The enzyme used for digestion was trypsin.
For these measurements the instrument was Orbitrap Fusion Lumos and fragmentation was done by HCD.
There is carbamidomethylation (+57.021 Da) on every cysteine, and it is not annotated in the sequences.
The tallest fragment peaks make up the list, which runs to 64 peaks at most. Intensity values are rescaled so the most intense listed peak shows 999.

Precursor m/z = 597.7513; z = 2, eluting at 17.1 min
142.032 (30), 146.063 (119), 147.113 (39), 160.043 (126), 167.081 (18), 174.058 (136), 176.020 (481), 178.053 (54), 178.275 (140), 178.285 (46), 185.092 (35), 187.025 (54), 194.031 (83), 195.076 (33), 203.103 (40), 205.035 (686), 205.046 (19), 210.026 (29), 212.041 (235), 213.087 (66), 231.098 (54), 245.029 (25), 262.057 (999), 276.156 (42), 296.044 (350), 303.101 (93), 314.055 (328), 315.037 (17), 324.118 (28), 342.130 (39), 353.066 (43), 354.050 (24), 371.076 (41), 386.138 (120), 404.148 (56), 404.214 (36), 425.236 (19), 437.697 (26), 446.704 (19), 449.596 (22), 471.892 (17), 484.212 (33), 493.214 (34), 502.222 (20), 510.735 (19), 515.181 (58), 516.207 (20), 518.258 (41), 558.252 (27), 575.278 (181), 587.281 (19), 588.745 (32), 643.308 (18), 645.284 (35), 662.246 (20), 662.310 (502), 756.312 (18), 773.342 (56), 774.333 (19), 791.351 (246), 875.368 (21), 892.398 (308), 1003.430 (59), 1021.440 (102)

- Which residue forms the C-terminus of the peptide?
  That is lysine (K).

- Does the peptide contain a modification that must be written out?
  Yes, the peptide carries acetylation on the N-terminus.

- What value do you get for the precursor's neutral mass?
  Applying (m/z − 1.00728) × 2 yields 1193.488 Da.

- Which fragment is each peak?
  * 147.113 = y_1
* 276.156 = y_2
* 404.214 = y_3
* 518.258 = y_4
* 575.278 = y_5
* 662.310 = y_6
* 791.351 = y_7
* 892.398 = y_8
* 446.704 = y_8²⁺
* 1021.440 = y_9
* 174.058 = b_1
* 303.101 = b_2
* 404.148 = b_3
* 558.252 = y_5-NH3
* 645.284 = y_6-NH3
* 773.342 = y_7-H2O
* 774.333 = y_7-NH3
* 875.368 = y_8-NH3
* 437.697 = y_8-H2O²⁺
* 1003.430 = y_9-H2O
* 502.222 = y_9-H2O²⁺
* 386.138 = b_3-H2O
* 515.181 = b_4-H2O
* 146.063 = a_1
* 588.745 = precursor-H2O²⁺

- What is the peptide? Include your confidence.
  [Acetyl]-METESGNQEK - secure, 99%

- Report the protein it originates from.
  La-related protein 7 (LARP7, Q4G0J3, Homo sapiens), residues 1 to 10.

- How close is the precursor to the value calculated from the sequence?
  +0.8 ppm, based on a calculated m/z of 597.7508.